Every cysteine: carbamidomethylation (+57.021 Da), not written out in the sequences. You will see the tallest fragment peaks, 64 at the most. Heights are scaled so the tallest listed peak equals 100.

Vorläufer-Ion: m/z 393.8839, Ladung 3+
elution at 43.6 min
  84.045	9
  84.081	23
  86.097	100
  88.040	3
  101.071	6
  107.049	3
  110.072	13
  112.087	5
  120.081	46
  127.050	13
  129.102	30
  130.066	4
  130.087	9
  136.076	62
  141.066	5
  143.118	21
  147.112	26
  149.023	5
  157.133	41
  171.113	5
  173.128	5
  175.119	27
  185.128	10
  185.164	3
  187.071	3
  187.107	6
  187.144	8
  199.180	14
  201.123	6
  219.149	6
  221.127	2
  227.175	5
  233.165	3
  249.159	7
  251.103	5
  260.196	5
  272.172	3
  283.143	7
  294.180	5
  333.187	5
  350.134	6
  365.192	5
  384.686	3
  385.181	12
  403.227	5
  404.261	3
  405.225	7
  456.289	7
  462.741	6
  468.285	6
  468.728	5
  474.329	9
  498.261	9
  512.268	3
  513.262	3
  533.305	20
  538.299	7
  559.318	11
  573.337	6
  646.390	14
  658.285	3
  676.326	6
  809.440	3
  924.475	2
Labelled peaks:
  175.119 y1 +R
  404.261 y3 +TK
  533.305 y4 +E
  646.390 y5 +L
  809.440 y6 +Y
  405.225 y6 2+
  924.475 y7 +D
  462.741 y7 2+
  498.261 y8 2+ +A
  185.128 b2 +AL
  157.133 a2
  187.071 AD internal
  350.134 ADY internal
  84.045 immonium E-H2O
  84.081 immonium K-NH3
  86.097 immonium L/I
  88.040 immonium D
  112.087 immonium R-NH3
  136.076 immonium Y
Best candidate: ALADYLETKR
Reliability: secure
Modifications: none; Precursor mass error: +0.3 ppm; Share of listed intensity explained: 49%; Bonds covered: 7 of 9; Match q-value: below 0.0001; Protein match: Dynein beta chain, ciliary (A0A7M7H569); Protein's organism: Nasonia vitripennis; Measured neutral mass: 1178.630 Da

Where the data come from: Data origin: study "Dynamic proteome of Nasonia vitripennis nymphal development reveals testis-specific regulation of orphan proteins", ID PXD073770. The sample under study is from Nasonia vitripennis. Proteins were cut into peptides with trypsin. The peptides were measured on Q Exactive HF.